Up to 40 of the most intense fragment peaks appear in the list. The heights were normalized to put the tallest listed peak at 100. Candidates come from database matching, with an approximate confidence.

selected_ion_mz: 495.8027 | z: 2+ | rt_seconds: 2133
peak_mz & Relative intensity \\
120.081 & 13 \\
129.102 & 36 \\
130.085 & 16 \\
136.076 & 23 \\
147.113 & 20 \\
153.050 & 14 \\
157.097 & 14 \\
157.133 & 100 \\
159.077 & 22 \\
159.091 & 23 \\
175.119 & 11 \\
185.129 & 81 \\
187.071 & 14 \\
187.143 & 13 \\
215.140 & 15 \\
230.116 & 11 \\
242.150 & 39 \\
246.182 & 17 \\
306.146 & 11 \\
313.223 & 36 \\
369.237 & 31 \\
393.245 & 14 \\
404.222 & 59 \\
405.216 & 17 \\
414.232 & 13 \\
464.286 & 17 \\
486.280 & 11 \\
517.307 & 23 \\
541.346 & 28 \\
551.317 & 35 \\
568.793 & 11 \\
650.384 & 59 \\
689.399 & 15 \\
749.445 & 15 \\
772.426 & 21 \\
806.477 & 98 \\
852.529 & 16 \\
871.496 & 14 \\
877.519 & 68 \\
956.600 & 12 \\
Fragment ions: y1 147.11, y2 246.18, y3 393.25, y4 464.29, y5 551.32, y6 650.38, y7 749.45, y8 806.48, y9 877.52, b2 185.13, b3 242.15, y1-H2O 129.10, y1-NH3 130.09, a2 157.13, int(GV) 157.10, int(SA) 159.08, int(SAF) 306.15, int(VSAF) 405.22, imm. F 120.08
Possible peptides:
1) IAGVVSAFVK, 0.99
Modified residues: none; Theoretical neutral mass: 989.5910 Da; Precursor mass error: -0.1 ppm; Explained intensity: 62%; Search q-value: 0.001; Source protein: Inner membrane protein YagU (yagU, P0AAA2); Location: 23-32; Taxon: Escherichia coli; Observed mass: 989.591 Da; Order taken from the database: none

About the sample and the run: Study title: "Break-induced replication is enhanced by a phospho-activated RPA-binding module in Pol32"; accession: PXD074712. Species in the dataset: Escherichia coli and Saccharomyces cerevisiae. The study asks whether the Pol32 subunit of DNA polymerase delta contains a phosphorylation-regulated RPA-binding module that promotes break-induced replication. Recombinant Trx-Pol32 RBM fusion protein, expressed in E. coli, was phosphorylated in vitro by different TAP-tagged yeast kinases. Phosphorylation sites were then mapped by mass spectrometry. Sample details: material: recombinant Trx-Pol32 RBM (aa 248-264) fusion protein expressed in E. coli; treatment: in vitro kinase reaction with TAP-tagged Cdc7. Proteins were digested with trypsin. MS2 spectra: HCD, acquired on Orbitrap Exploris 480.